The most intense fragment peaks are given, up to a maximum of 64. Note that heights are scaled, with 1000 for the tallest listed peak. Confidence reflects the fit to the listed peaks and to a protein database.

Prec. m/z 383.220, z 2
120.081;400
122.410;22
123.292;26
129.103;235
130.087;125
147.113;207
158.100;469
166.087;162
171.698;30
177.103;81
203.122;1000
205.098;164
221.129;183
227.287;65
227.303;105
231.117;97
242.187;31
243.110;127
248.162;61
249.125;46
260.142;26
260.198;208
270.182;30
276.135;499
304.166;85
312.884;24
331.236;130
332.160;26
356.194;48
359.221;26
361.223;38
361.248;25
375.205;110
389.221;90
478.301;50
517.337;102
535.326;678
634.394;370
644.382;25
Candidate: MVGFALK (very strong)
Formula: C36H60N8O8S
Intensity explained: 74%
Explained peaks: 120.081 (imm(F)), 129.103 (y1-H2O), 130.087 (y1-NH3), 147.113 (y1), 177.103 (internal GF-CO), 203.122 (a2), 205.098 (internal GF), 231.117 (b2), 242.187 (y2-H2O), 260.142 (a3), 260.198 (y2), 276.135 (internal GFA), 304.166 (internal VGF), 331.236 (y3), 375.205 (internal VGFA), 389.221 (internal GFAL), 478.301 (y4), 535.326 (y5), 634.394 (y6)

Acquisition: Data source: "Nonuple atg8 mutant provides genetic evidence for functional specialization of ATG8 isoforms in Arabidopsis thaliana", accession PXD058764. The sample was sourced from Arabidopsis thaliana. The sample: strain: Col-0; material: seedlings, 7-day-old; extract: streptavidin pull-down of biotinylated proteins, on-bead trypsin digest. enzyme=trypsin. Precursors were fragmented using HCD; instrument: Orbitrap Exploris 480.